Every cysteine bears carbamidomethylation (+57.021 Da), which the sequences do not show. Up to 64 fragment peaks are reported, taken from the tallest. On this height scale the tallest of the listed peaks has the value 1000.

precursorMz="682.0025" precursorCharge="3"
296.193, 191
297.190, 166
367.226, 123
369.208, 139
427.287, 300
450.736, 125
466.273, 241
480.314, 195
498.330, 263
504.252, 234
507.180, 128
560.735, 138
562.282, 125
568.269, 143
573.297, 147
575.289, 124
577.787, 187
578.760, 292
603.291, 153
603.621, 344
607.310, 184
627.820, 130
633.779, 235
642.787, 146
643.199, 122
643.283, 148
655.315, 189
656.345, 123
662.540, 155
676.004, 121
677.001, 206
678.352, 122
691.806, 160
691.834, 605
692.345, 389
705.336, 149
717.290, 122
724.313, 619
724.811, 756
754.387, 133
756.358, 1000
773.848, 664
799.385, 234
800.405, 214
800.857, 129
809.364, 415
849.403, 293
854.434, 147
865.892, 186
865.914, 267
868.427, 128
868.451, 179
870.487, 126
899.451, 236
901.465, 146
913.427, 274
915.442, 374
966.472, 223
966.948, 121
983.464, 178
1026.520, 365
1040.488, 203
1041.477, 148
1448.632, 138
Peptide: ITVIAVYEDGDGGHLTGNGR
Estimated probability: 99%
Could also be: nothing close
Error: -8.0 ppm | Intensity explained: 39% | Protein match: Collagen alpha-1(XII) chain (COL12A1, Q99715) | Position in protein: 2093-2112 | Protein's organism: Homo sapiens | Stretches of unproven order: I1-T2, E8-D9, H14-L15, T16-R20
Peak assignments: {"y5": 504.252, "y7": 754.387, "y9": 868.427, "y10": 983.464, "y11": 1040.488, "y13++": 642.787, "y14++": 724.313, "y15++": 773.848, "y16++": 809.364, "y17++": 865.914, "y18++": 915.442, "b4": 427.287, "b5": 498.330, "y13-H2O++": 633.779, "y16-NH3++": 800.857, "b3-H2O": 296.193, "b5-H2O": 480.314, "b14-H2O++": 705.336, "precursor-H2O+++": 676.004, "y13++ M+1": 643.283, "y14++ M+1": 724.811}

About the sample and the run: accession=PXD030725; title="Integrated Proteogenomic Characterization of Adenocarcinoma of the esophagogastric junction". Source organism: Homo sapiens. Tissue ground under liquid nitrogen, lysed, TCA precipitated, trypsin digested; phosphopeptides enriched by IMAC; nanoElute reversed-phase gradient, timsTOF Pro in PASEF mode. Experimental condition: material: esophagogastric junction tissue. Enzymatic digestion was performed using trypsin.